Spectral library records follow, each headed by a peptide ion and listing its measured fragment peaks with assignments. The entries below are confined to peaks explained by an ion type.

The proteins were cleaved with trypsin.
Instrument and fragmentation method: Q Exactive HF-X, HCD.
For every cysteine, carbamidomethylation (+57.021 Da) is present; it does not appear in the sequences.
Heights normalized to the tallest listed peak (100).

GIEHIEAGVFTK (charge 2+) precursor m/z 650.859
-----
110.0731;4 <immonium H>
120.0827;100 <immonium F>
129.1042;8 <y_1-H2O>
130.0885;3 <y_1-NH3>
143.1200;4 <a_2>
147.1152;7 <y_1>
171.1149;3 <b_2>
228.1380;6 <internal AGV>
240.1017;2 <internal EAG-H2O>
248.1654;4 <y_2>
258.1117;2 <internal EAG>
357.1815;2 <internal EAGV>
395.2353;3 <y_3>
409.2245;2 <a_4>
437.2206;3 <b_4>
501.2870;5 <y_9²⁺>
550.3093;2 <b_5>
551.3232;2 <y_5>
556.7950;2 <y_10-H2O²⁺>
565.8052;2 <y_10²⁺>
622.3607;2 <y_6>
641.8329;2 <precursor-H2O²⁺>
751.4030;5 <y_7>
807.4062;2 <b_8>
864.4928;4 <y_8>
906.4854;3 <b_9>
1001.5546;2 <y_9>
1053.5400;2 <b_10>
-----
Conf.: 0.99

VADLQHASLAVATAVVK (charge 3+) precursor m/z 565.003
-----
101.0727;4 <immonium Q>
110.0732;8 <immonium H>
129.1043;12 <y_1-H2O>
130.0882;4 <y_1-NH3>
143.1201;38 <a_2>
147.1149;12 <y_1>
171.1153;26 <b_2>
173.1306;3 <y_3²⁺>
242.1539;3 <internal AVA>
246.1845;11 <y_2>
258.1485;12 <a_3>
272.1650;4 <internal ASL>
286.1439;100 <b_3>
300.1593;4 <internal ADL>
343.2029;7 <internal ASLA>
345.2568;4 <y_3>
371.2374;14 <y_8-NH3²⁺>
381.2185;3 <b_4-H2O>
399.2295;31 <b_4>
411.7153;3 <b_8²⁺>
416.2928;5 <y_4>
468.2527;4 <b_9²⁺>
503.7743;4 <b_10²⁺>
517.3455;6 <y_5>
583.8574;10 <y_12²⁺>
588.3806;25 <y_6>
638.8835;3 <y_13-H2O²⁺>
687.4489;14 <y_7>
704.4253;4 <y_14²⁺>
735.3922;3 <b_7>
758.4909;12 <y_8>
761.9454;19 <y_15²⁺>
797.4639;20 <y_16²⁺>
804.4167;4 <b_8-H2O>
822.4227;8 <b_8>
871.5720;3 <y_9>
917.5008;4 <b_9-H2O>
935.5023;5 <b_9>
958.6076;10 <y_10>
1006.5452;11 <b_10>
1029.6465;8 <y_11>
1166.7118;4 <y_12>
-----
Conf.: 0.99